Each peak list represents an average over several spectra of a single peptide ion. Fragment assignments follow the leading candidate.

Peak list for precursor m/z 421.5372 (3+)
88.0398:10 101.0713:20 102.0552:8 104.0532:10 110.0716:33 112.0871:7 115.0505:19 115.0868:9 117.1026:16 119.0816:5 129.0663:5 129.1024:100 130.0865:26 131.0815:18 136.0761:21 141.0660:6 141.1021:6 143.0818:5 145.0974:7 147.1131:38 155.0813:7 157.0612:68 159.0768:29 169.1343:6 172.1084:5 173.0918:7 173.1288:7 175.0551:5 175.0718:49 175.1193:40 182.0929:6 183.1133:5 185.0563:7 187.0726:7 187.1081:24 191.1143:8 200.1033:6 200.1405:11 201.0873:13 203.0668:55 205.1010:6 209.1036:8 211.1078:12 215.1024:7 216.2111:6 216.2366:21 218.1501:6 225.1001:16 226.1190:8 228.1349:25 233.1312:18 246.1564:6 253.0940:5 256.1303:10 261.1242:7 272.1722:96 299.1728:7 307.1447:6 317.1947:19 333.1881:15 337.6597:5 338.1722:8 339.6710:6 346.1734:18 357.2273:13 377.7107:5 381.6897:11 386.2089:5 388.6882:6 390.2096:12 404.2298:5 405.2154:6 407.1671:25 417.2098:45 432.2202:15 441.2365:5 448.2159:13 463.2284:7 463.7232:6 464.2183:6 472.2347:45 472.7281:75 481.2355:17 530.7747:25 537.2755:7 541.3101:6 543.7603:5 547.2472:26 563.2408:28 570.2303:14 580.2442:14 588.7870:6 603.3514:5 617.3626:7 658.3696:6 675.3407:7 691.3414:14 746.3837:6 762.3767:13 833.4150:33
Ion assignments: 175.1193 y1+; 246.1564 y2+; 317.1947 y3+; 432.2202 y4+; 563.2408 y5+; 691.3414 y6+; 346.1734 y6++; 762.3767 y7+; 381.6897 y7++; 833.4150 y8+; 417.2098 y8++; 481.2355 y9++; 530.7747 y10++; 203.0668 b2+; 337.6597 y6-NH3++; 472.2347 y9-H2O++; 472.7281 y9-NH3++; 185.0563 b2-H2O+; 175.0718 a2+; 299.1728 int(VQA); 88.0398 D immonium; 101.0713 Q immonium; 112.0871 R-NH3 immonium
Call: SDVQAAKD(ox)DAAR
Assignment confidence: high
Calculated mass: 1261.5899 Da
Taxon: Escherichia coli
Order not shown by the fragments: S1-D2

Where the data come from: The sample under study is from Escherichia coli. The technique used to fragment the peptides was HCD.